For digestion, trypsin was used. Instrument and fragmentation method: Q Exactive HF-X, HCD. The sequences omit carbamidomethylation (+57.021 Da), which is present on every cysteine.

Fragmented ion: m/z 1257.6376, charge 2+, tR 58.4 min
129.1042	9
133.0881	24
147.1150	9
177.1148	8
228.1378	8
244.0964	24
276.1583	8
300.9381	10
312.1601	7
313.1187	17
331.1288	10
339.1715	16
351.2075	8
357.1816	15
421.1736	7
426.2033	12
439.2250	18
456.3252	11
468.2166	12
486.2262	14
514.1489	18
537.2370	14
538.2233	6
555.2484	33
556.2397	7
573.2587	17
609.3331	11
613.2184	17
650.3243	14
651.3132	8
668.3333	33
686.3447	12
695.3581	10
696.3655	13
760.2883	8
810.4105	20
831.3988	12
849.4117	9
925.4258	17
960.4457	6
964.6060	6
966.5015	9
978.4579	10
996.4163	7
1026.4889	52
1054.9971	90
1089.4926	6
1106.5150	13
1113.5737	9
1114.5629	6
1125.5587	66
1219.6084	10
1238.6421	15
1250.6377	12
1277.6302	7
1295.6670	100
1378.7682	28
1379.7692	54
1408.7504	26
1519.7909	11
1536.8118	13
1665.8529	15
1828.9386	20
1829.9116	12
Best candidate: EINESIYEQIGIVTDNSGLYEK - 0.99
Chemical formula: C110H172N26O41
Calculated mass: 2513.2173 Da
Precursor mass error: +17.2 ppm
Bond coverage: 17 of 21
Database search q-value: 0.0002
Protein's organism: Brochothrix thermosphacta
Precursor neutral mass: 2513.261 Da
Stretches of unproven order: E1-N3, T14-D15, G18-L19
Matched peaks:
129.1042	y1-H2O
147.1150	y1
228.1378	int. IN
244.0964	int. NE
276.1583	y2
313.1187	int. NES-H2O
331.1288	int. NES
339.1715	b3-H2O
357.1816	b3
439.2250	y3
468.2166	b4-H2O
486.2262	b4
555.2484	b5-H2O
573.2587	b5
609.3331	y5
668.3333	b6-H2O
686.3447	b6
696.3655	y6
810.4105	y7
831.3988	b7-H2O
849.4117	b7
960.4457	b8-H2O
978.4579	b8
1026.4889	y9
1089.4926	b9-NH3
1106.5150	b9
1125.5587	y10
1219.6084	b10
1238.6421	y11
1295.6670	y12
1408.7504	y13
1519.7909	y14-NH3
1536.8118	y14
1665.8529	y15